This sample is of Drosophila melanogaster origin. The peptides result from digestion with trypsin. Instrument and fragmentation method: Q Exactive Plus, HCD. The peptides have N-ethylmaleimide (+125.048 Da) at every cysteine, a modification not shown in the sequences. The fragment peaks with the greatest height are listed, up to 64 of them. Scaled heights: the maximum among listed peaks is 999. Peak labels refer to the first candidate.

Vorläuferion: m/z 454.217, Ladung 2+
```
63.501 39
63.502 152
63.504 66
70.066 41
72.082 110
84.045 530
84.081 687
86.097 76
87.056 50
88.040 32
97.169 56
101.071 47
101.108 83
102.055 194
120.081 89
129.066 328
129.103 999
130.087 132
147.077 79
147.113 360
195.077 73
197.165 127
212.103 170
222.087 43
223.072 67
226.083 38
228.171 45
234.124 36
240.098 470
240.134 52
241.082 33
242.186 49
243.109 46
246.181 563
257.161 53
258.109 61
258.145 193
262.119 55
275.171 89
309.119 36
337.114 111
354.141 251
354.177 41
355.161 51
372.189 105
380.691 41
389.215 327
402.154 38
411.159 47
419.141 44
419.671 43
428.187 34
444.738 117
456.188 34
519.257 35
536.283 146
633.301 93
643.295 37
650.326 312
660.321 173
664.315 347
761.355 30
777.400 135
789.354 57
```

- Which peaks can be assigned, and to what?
    147.113 y1
  275.171 y2
  389.215 y3
  536.283 y4
  650.326 y5
  258.109 b2
  129.103 y1-H2O
  130.087 y1-NH3
  257.161 y2-H2O
  258.145 y2-NH3
  372.189 y3-NH3
  519.257 y4-NH3
  633.301 y5-NH3
  761.355 y6-NH3
  240.098 b2-H2O
  241.082 b2-NH3
  354.141 b3-H2O
  102.055 a1
  84.045 immonium E-H2O
  84.081 immonium K-NH3
  87.056 immonium N
  101.071 immonium Q
  101.108 immonium K
  120.081 immonium F

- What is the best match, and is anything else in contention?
  EQNFNQK
Chance of being right: 99%

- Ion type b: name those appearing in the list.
  b2.